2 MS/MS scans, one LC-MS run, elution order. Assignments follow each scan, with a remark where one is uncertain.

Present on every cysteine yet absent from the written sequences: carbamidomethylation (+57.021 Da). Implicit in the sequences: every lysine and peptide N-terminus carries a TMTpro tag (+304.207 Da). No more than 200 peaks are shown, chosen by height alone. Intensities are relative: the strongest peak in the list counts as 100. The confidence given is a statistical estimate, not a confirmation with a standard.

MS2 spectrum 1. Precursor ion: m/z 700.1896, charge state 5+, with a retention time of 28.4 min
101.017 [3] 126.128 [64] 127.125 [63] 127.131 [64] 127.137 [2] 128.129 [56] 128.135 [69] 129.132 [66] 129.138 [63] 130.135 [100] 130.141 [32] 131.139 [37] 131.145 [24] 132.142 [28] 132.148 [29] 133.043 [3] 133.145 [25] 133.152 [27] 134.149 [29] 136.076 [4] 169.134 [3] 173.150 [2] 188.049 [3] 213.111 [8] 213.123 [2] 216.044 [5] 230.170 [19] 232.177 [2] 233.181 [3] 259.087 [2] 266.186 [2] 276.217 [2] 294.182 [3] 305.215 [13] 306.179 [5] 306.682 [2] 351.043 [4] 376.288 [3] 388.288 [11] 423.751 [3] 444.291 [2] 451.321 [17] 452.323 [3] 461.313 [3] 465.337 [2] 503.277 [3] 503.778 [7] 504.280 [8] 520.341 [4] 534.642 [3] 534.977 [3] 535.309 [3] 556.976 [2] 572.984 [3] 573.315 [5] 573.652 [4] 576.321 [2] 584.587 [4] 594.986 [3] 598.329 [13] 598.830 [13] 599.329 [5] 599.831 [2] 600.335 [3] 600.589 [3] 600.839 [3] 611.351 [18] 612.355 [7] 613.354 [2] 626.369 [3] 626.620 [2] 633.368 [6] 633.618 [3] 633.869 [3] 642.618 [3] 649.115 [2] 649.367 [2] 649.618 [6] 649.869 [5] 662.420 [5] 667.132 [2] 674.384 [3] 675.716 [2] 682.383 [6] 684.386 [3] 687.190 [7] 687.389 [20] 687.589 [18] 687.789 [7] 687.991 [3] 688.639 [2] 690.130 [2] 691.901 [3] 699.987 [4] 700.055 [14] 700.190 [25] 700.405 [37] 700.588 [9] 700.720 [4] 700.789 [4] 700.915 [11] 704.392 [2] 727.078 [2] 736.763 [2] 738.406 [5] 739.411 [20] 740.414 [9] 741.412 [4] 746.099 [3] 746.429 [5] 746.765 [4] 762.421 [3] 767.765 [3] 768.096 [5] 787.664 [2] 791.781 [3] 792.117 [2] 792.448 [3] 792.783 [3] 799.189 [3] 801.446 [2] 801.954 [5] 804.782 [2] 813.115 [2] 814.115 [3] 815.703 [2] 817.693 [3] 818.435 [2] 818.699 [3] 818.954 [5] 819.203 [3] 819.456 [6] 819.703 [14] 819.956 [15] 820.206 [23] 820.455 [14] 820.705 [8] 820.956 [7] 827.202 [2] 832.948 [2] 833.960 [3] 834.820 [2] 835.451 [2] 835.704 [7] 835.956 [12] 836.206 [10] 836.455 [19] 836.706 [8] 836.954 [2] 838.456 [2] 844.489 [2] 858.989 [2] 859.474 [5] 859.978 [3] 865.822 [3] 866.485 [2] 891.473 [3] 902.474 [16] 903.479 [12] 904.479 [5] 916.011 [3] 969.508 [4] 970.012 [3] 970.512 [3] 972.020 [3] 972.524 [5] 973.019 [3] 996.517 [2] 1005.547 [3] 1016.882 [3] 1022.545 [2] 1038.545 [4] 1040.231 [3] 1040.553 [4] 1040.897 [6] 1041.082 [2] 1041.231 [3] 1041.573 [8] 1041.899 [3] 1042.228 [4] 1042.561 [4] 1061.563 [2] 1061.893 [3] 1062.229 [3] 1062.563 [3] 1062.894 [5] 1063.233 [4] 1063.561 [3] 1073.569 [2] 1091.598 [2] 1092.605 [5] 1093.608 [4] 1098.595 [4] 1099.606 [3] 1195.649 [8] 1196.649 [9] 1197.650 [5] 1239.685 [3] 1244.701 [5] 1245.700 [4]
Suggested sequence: RPMGQM[+15.9949]KPDDSKPPVYGACK isolated at M+2
How sure: likely, 75%
Runners-up: RPM[+15.9949]GQMKPDDSKPPVYGACK isolated at M+2, long shot, 10%
The peaks do not settle the modification site.
Explained peaks for the leading candidate: 126.128 reporter ion, 127.125 reporter ion, 127.131 reporter ion, 127.137 reporter ion, 128.129 reporter ion, 128.135 reporter ion, 129.132 reporter ion, 129.138 reporter ion, 130.135 reporter ion, 130.141 reporter ion, 131.139 reporter ion, 131.145 reporter ion, 132.142 reporter ion, 132.148 reporter ion, 133.043 imm(C(cam)), 133.145 reporter ion, 133.152 reporter ion, 134.149 reporter ion, 136.076 imm(Y), 294.182 int. PPV, 305.215 whole tag, 306.179 y2 2+, 306.682 y2 2+ isotope, 451.321 y1, 452.323 y1 isotope, 461.313 b1, 598.329 y8 2+, 598.830 y8 2+ isotope, 599.329 y8 2+ 2nd isotope, 599.831 y8 2+ 3rd isotope, 611.351 y2, 612.355 y2 isotope, 613.354 y2 2nd isotope, 682.383 y3, 739.411 y4, 740.414 y4 isotope, 741.412 y4 2nd isotope, 746.429 b4, 902.474 y5, 903.479 y5 isotope, 904.479 y5 2nd isotope, 1098.595 y7, 1099.606 y7 isotope, 1195.649 y8, 1196.649 y8 isotope, 1197.650 y8 2nd isotope

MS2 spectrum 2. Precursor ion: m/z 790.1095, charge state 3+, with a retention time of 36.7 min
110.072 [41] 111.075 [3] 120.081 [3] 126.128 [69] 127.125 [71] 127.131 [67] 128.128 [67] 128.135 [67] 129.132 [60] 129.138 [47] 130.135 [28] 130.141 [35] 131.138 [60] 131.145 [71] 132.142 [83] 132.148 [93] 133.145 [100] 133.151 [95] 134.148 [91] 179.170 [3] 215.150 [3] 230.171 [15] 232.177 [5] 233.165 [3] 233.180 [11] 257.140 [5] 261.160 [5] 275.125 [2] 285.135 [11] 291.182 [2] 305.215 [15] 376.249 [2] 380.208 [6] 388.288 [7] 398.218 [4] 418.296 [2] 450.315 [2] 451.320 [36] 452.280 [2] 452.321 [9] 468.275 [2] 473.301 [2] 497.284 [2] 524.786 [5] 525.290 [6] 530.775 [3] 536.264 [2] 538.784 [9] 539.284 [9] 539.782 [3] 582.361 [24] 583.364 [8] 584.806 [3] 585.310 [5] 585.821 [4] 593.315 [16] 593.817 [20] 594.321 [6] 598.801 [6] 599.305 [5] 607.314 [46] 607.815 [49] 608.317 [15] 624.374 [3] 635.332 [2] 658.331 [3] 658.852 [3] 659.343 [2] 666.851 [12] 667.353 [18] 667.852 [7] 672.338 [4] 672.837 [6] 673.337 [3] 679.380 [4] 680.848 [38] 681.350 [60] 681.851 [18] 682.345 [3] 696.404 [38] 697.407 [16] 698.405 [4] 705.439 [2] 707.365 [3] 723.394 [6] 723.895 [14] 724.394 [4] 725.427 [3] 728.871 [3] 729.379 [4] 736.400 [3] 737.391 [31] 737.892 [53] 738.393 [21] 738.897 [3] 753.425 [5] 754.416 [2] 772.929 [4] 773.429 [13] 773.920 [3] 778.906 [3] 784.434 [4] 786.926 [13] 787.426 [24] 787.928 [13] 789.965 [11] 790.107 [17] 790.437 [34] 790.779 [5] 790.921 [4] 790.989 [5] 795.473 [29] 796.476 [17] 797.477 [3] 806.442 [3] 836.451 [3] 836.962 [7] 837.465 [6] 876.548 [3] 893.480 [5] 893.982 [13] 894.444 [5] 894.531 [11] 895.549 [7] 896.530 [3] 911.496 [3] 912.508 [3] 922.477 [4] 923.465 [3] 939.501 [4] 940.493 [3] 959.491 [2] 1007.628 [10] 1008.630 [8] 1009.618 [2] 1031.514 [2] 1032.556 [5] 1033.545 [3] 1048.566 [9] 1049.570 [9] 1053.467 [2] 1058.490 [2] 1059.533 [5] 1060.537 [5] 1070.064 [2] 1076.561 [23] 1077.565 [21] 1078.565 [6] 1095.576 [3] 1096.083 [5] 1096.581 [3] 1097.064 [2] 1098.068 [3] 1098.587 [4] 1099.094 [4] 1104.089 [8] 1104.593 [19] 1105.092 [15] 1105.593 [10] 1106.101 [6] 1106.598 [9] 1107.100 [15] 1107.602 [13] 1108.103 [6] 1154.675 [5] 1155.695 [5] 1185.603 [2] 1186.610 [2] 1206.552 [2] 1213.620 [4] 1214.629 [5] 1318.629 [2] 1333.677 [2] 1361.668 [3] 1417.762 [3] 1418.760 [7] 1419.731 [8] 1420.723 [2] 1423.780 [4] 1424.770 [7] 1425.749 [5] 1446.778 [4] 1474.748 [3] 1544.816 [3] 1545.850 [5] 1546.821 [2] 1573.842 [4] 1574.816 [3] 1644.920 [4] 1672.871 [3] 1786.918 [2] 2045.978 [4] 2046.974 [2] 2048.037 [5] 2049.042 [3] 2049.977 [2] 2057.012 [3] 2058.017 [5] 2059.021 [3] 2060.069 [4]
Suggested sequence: YREWHHFLVVNMK isolated at M+1
How sure: near certain, 99%
Runners-up: nothing close
Chemical formula: C99[13C]14H169N25[15N]4O24S | Monoisotopic mass: 2366.2967 Da | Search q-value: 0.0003
Explained peaks: 110.072 imm(H), 111.075 imm(H) isotope, 120.081 imm(F), 126.128 reporter ion, 127.125 reporter ion, 127.131 reporter ion, 128.128 reporter ion, 128.135 reporter ion, 129.132 reporter ion, 129.138 reporter ion, 130.135 reporter ion, 130.141 reporter ion, 131.138 reporter ion, 131.145 reporter ion, 132.142 reporter ion, 132.148 reporter ion, 133.145 reporter ion, 133.151 reporter ion, 134.148 reporter ion, 305.215 whole tag, 398.218 int. HFL, 451.320 y1, 452.321 y1 isotope, 468.275 b1, 538.784 b5 2+, 539.284 b5 2+ isotope, 539.782 b5 2+ 2nd isotope, 582.361 y2, 583.364 y2 isotope, 598.801 b6-NH3 2+, 599.305 b6-NH3 2+ isotope, 607.314 b6 2+, 607.815 b6 2+ isotope, 608.317 b6 2+ 2nd isotope, 624.374 b2, 672.338 b7-NH3 2+, 672.837 b7-NH3 2+ isotope, 673.337 b7-NH3 2+ 2nd isotope, 679.380 y3-NH3, 680.848 b7 2+, 681.350 b7 2+ isotope, 681.851 b7 2+ 2nd isotope, 696.404 y3, 697.407 y3 isotope, 698.405 y3 2nd isotope, 725.427 a3, 728.871 b8-NH3 2+, 729.379 b8-NH3 2+ isotope, 736.400 b3-NH3, 737.391 b8 2+, 737.892 b8 2+ isotope, 738.393 b8 2+ 2nd isotope, 738.897 b8 2+ 3rd isotope, 753.425 b3, 786.926 b9 2+, 787.426 b9 2+ isotope, 787.928 b9 2+ 2nd isotope, 795.473 y4, 796.476 y4 isotope, 797.477 y4 2nd isotope, 836.451 b10 2+, 893.480 b11 2+, 893.982 b11 2+ isotope, 922.477 b4-NH3, 939.501 b4, 1007.628 y6, 1008.630 y6 isotope, 1048.566 a5, 1049.570 a5 isotope, 1059.533 b5-NH3, 1060.537 b5-NH3 isotope, 1076.561 b5, 1077.565 b5 isotope, 1078.565 b5 2nd isotope, 1213.620 b6, 1214.629 b6 isotope

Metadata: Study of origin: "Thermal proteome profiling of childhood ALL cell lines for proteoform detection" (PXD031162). Organism(s): Homo sapiens. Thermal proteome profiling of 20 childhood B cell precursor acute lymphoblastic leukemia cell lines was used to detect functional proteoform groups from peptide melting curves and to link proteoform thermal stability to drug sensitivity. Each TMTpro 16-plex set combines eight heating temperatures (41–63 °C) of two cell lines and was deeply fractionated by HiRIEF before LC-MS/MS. Sample details: material: cells; health: childhood B cell precursor acute lymphoblastic leukemia; extract: soluble protein after heat treatment; fraction: 56. Enzyme used for proteolysis: trypsin. These are HCD spectra acquired on Q Exactive HF.